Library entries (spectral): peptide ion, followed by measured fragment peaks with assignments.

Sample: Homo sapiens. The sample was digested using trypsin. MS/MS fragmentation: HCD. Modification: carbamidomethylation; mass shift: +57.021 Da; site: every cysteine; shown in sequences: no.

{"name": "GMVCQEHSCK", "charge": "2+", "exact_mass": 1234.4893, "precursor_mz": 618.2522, "mz_array": [110.072, 113.071, 117.102, 129.102, 130.086, 133.043, 147.113, 161.074, 175.119, 178.064, 189.069, 203.121, 225.098, 232.111, 243.116, 248.070, 258.109, 260.106, 267.109, 288.137, 289.096, 289.136, 305.164, 307.143, 349.183, 388.117, 394.175, 411.663, 418.139, 457.170, 465.682, 466.176, 474.687, 477.241, 513.225, 515.219, 515.713, 524.221, 531.234, 555.197, 576.308, 578.274, 589.742, 609.246, 609.746, 610.272, 642.253, 654.266, 660.277, 705.362, 770.325, 771.311, 788.335, 802.260, 814.336, 833.409, 842.329, 913.328, 930.356, 931.347, 948.365, 1029.422, 1030.425, 1047.435], "intensity_array": [0.10, 0.75, 0.10, 0.12, 0.10, 0.16, 0.17, 0.66, 0.04, 0.06, 1.00, 0.07, 0.03, 0.04, 0.13, 0.04, 0.05, 0.14, 0.03, 0.21, 0.11, 0.05, 0.05, 0.24, 0.06, 0.06, 0.37, 0.06, 0.07, 0.05, 0.07, 0.13, 0.37, 0.08, 0.09, 0.04, 0.06, 0.33, 0.34, 0.07, 0.07, 0.10, 0.05, 0.05, 0.06, 0.15, 0.10, 0.04, 0.21, 0.04, 0.09, 0.15, 0.21, 0.04, 0.04, 0.05, 0.06, 0.04, 0.11, 0.14, 0.64, 0.03, 0.04, 0.22], "annotation": ["imm. H", "", "", "y(1)-H2O", "y(1)-NH3", "imm. C(cam)", "y(1)", "a(2)", "", "", "b(2)", "", "int. HS", "int. VC-CO", "", "int. SC", "int. QE", "int. VC", "int. EH", "b(3)", "int. CQ", "", "", "y(2)", "", "", "y(3)", "", "int. CQE", "", "y(7)-H2O 2+", "y(7)-NH3 2+", "y(7) 2+", "", "y(4)-H2O", "y(8)-H2O 2+", "y(8)-NH3 2+", "y(8) 2+", "y(4)", "int. CQEH", "", "", "y(9) 2+", "prec-H2O 2+", "prec-H2O 2+ isotope", "", "", "", "y(5)", "", "y(6)-H2O", "y(6)-NH3", "y(6)", "", "a(7)", "", "b(7)", "", "y(7)-H2O", "y(7)-NH3", "y(7)", "y(8)-H2O", "y(8)-H2O isotope", "y(8)"]}
Assignment confidence: 99%

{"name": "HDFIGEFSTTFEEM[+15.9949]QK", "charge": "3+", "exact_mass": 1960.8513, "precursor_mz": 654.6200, "mz_array": [110.072, 120.081, 129.102, 130.086, 136.076, 147.113, 157.134, 159.113, 169.098, 173.129, 185.129, 187.072, 187.093, 187.108, 201.124, 217.098, 221.129, 244.165, 249.124, 253.094, 262.151, 270.146, 277.119, 282.182, 284.010, 303.215, 313.025, 355.070, 357.249, 400.162, 422.208, 513.247, 551.251, 559.249, 570.265, 592.285, 614.402, 616.294, 680.293, 699.310, 701.310, 718.340, 763.362, 787.312, 788.310, 821.828, 827.362, 830.829, 841.347, 846.382, 864.397, 865.414, 887.376, 915.399, 921.870, 928.407, 930.879, 933.407, 998.469, 1016.449, 1029.449, 1060.445, 1117.503, 1118.497], "intensity_array": [0.14, 0.95, 0.14, 0.15, 0.05, 0.15, 0.21, 0.52, 0.08, 0.13, 0.17, 0.07, 0.05, 0.49, 0.16, 0.06, 0.08, 0.06, 0.08, 0.19, 0.08, 0.07, 0.05, 0.29, 0.08, 0.16, 0.09, 0.08, 0.08, 0.06, 0.18, 0.25, 0.26, 0.06, 0.14, 0.05, 0.07, 0.08, 0.49, 1.00, 0.06, 0.20, 0.13, 0.07, 0.18, 0.06, 0.66, 0.47, 0.19, 0.49, 0.06, 0.05, 0.41, 0.14, 0.05, 0.24, 0.30, 0.15, 0.05, 0.07, 0.06, 0.05, 0.14, 0.16], "annotation": ["imm. H", "imm. F", "y(1)-H2O", "y(1)-NH3", "", "y(1)", "", "", "", "", "", "int. GE", "", "", "", "", "int. TF-CO", "", "int. TF", "b(2)", "", "", "int. EF", "", "", "", "", "", "", "b(3)", "y(3)", "b(4)", "y(4)", "b(10)-H2O 2+", "b(5)", "", "", "y(5)-CH4SO", "y(5)", "b(6)", "", "", "y(6)-CH4SO", "", "", "", "y(6)", "", "", "b(7)", "", "", "", "b(8)-H2O", "", "y(7)", "", "b(8)", "", "b(9)-H2O", "y(8)", "", "b(10)-H2O", "b(10)-H2O isotope"]}
Assignment confidence: 90%